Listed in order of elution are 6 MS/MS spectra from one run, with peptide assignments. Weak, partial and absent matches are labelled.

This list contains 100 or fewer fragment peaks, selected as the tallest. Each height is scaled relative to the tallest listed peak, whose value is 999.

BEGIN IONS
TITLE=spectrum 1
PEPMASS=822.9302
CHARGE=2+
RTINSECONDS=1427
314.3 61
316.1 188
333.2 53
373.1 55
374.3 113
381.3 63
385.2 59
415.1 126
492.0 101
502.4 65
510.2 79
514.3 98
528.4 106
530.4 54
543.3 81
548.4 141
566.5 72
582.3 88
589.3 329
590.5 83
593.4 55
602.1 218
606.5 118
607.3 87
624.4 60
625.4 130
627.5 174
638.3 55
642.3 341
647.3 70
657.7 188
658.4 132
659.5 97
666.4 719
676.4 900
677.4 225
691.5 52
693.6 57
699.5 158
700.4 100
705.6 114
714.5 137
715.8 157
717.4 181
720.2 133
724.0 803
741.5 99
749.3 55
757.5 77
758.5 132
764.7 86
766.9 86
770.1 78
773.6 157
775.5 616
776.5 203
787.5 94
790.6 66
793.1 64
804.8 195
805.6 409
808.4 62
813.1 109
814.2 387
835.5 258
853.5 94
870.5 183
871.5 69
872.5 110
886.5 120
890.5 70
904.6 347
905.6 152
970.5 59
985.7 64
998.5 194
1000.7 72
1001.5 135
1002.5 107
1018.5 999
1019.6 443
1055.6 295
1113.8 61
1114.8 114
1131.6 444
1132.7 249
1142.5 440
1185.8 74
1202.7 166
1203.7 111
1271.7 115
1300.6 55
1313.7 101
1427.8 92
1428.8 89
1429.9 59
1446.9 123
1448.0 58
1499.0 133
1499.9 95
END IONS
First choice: VVDEAINQ[Deamidated]VSSQRAK (prob. 99%)
Chemical formula: C68H117N21O26
Precursor mass error: -1.2 ppm
Organism: Bacillus subtilis
Ion assignments:
mz,ion
314.3,b3
374.3,y3
502.4,y4
514.3,b5
566.5,y10++
589.3,y5
590.5,y5 M+1
602.1,y11++
627.5,b6
658.4,y6-H2O
666.4,y12++
676.4,y6
677.4,y6 M+1
714.5,b13++
724.0,y13++
757.5,y7-H2O
773.6,y14++
775.5,y7
776.5,y7 M+1
814.2,precursor-H2O++
870.5,b8
871.5,b8 M+1
886.5,y8-H2O
904.6,y8
905.6,y8 M+1
1000.7,y9-H2O
1001.5,y9-NH3
1002.5,y9-NH3 M+1
1018.5,y9
1019.6,y9 M+1
1113.8,y10-H2O
1131.6,y10
1132.7,y10 M+1
1202.7,y11
1203.7,y11 M+1
1271.7,b12
1313.7,y12-H2O
1427.8,b13
1428.8,b13 M+1

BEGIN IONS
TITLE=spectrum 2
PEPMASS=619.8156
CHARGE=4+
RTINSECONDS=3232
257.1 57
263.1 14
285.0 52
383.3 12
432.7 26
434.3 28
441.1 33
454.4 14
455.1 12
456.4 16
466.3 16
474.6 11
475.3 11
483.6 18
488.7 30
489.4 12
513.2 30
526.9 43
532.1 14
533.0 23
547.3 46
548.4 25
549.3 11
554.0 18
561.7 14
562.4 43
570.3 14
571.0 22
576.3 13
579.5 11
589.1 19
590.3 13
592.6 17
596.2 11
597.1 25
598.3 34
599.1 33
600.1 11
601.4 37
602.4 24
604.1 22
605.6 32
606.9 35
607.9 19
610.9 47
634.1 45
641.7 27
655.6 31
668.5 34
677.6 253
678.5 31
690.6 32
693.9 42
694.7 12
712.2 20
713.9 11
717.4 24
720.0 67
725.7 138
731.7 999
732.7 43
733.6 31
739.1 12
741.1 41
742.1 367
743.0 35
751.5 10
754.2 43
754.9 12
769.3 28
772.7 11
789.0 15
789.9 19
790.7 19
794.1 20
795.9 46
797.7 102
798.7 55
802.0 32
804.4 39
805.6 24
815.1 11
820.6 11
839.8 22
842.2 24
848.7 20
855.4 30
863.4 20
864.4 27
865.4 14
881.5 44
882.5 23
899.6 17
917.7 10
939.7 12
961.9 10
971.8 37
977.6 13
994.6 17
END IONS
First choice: no peptide assigned

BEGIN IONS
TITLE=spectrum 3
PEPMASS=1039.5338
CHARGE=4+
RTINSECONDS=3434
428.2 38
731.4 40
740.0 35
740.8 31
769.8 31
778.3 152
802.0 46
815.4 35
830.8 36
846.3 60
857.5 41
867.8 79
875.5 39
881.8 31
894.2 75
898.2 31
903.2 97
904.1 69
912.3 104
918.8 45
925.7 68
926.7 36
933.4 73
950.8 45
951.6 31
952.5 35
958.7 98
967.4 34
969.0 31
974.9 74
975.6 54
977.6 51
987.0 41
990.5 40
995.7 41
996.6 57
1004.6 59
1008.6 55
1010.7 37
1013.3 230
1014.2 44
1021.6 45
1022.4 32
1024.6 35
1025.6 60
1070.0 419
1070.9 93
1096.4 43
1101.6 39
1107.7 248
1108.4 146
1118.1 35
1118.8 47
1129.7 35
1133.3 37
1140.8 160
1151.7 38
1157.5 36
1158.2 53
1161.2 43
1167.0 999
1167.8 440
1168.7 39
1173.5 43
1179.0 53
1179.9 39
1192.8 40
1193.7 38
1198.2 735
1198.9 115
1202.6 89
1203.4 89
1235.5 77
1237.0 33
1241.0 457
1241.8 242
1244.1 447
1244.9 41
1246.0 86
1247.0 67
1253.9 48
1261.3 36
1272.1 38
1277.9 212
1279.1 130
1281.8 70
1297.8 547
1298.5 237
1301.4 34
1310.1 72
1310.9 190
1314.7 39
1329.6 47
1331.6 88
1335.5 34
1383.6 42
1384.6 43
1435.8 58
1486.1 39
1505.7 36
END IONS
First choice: YTGLEGDVLGIDRFGASAPGETIIN[Deamidated]EYGFSVPNVVNRVK (prob. 60%); or YTGLEGDVLGIDRFGASAPGETIINEYGFSVPNVVN[Deamidated]RVK (prob. 10%); or YTGLEGDVLGIDRFGASAPGETIINEYGFSVPN[Deamidated]VVNRVK (prob. 10%)
Too few site-determining ions to place the modification firmly.
Ion assignments under the best match:
mz,ion
903.2,b18-H2O++
912.3,b18++
1013.3,y28+++
1024.6,y9
1070.0,y30+++
1107.7,y31+++
1140.8,y32+++
1167.0,y21++
1198.2,y34+++
1202.6,y22++
1241.0,y35+++
1246.0,y23++
1281.8,y24++
1297.8,y37+++ or y12-H2O

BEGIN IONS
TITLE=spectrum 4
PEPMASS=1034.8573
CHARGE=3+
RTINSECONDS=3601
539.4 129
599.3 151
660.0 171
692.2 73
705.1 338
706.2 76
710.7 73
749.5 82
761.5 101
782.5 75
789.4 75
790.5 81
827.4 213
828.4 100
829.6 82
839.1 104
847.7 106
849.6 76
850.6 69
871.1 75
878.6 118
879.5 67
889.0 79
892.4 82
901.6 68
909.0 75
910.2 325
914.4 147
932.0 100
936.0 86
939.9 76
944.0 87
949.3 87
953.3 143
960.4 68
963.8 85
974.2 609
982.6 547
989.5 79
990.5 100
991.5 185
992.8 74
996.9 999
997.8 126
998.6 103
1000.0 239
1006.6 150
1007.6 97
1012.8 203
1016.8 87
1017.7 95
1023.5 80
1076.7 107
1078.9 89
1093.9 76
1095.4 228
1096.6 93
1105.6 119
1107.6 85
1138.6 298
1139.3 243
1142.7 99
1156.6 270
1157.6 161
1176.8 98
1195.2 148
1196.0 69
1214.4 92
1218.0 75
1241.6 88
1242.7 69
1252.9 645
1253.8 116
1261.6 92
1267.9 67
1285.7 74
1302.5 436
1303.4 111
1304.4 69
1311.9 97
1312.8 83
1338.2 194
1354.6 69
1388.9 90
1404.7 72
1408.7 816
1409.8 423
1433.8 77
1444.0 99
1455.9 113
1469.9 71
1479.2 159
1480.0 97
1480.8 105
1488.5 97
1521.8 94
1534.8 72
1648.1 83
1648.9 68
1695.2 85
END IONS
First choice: DPN[Deamidated]TAVDISEIKPVTLPTDEDSILEYVK (prob. 65%)
Ion assignments:
mz,ion
599.3,b6
705.1,y12++
761.5,y13++
782.5,b15-H2O++
827.4,b8
828.4,b8 M+1
839.1,b16-H2O++
910.2,y16++
914.4,b9
974.2,y17++
996.9,y27+++
1138.6,y20++ or b11-H2O
1156.6,b11
1157.6,b11 M+1
1195.2,y21++
1252.9,y22++
1302.5,y23++
1408.7,y12
1409.8,y12 M+1
1469.9,b27-H2O++
1480.8,b14
1521.8,y13

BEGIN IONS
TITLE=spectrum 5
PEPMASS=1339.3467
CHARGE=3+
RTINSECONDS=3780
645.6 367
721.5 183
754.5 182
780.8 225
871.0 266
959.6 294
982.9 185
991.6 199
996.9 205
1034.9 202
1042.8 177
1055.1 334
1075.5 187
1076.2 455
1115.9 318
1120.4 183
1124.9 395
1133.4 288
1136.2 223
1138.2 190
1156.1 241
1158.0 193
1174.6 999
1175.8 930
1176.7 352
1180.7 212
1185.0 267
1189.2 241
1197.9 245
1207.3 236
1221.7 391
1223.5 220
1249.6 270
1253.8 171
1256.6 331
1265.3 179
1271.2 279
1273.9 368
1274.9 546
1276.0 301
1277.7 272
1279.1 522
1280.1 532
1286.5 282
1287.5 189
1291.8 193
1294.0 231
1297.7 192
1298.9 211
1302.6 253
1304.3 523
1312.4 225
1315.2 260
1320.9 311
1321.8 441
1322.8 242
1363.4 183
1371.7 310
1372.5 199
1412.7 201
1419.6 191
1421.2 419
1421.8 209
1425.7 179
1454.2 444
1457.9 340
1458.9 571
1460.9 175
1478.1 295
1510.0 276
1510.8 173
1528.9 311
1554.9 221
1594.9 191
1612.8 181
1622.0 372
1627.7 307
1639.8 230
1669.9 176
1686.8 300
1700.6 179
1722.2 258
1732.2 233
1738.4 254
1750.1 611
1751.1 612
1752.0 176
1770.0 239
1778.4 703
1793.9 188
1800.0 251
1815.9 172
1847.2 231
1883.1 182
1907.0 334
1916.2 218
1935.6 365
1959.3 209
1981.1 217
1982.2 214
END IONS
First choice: VIGVGGGGNNAVNR[Deamidated]MIENEVQGVEYIAVN[Deamidated]TDAQALNLSK (prob. 50%); or VIGVGGGGNNAVNR[Deamidated]MIENEVQGVEYIAVNTDAQ[Deamidated]ALNLSK (prob. 20%); or VIGVGGGGN[Deamidated]NAVNRMIENEVQGVEYIAVNTDAQALNLSK with an M+1 precursor (prob. 15%)
Organism: Bacillus subtilis
Ion assignments under the best match:
mz,ion
645.6,y6
959.6,y9
982.9,b20-H2O++
991.6,b20++
1175.8,y11
1176.7,y11 M+1
1189.2,y22++ or b24-H2O++
1253.8,y23++
1274.9,y12
1276.0,y12 M+1
1280.1,b25++
1371.7,b27++
1421.2,b28++
1454.2,y26++
1458.9,y14
1622.0,y15
1686.8,b33++
1722.2,b34++
1778.4,b35++
1883.1,b19
1907.0,y18
1935.6,b38++
1959.3,y38++

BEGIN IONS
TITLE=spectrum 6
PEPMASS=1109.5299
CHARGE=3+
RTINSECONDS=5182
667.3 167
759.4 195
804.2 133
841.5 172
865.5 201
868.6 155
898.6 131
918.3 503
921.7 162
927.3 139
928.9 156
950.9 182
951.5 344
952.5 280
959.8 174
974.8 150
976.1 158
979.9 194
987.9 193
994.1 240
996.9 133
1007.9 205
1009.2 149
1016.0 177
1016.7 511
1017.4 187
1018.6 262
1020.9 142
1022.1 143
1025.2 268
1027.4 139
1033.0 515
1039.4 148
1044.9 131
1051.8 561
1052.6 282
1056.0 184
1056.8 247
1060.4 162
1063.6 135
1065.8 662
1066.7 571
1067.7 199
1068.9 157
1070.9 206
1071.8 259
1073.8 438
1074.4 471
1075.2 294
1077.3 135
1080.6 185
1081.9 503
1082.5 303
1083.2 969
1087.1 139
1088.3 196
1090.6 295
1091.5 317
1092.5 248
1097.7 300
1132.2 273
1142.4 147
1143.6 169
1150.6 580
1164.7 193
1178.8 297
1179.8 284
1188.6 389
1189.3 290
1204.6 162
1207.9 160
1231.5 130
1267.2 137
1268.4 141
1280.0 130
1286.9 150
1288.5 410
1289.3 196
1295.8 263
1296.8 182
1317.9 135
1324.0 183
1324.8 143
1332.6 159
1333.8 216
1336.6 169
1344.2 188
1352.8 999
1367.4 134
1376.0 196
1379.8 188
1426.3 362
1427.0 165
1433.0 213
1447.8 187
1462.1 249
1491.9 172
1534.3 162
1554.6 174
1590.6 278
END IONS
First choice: DDSSAFGAYLHMGGRIGVLTVLN[Deamidated]GTTDEETAK (prob. 90%)
Chemical formula: C142H224N38O52S
Precursor mass error: -2.8 ppm
Organism: Bacillus subtilis
Ion assignments:
mz,ion
868.6,b17++
918.3,b18++
951.5,y9
959.8,y18++
974.8,b19++
1016.7,y20++
1025.2,b20++
1033.0,y30+++
1082.5,y21++
1150.6,y22++
1164.7,b11
1188.6,b23++
1288.5,y24++
1295.8,b12
1296.8,b12 M+1
1352.8,b13 or y26++
1376.0,b27++
1379.8,y13
1426.3,y27++
1462.1,y28++

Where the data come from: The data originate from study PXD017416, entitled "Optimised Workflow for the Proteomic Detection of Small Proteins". Sample organism: Bacillus subtilis subsp. subtilis str. 168. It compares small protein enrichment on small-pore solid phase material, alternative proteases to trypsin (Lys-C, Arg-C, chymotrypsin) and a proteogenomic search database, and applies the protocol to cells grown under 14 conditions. Sample conditions: strain: 168 trp+; material: cells (intracellular proteins); extract: Lys-C digest; method: LTQ Orbitrap Elite, CID. enzyme=trypsin. The peptide ions were fragmented by CID. Fragments were measured at unit resolution, so match them within 0.5 m/z.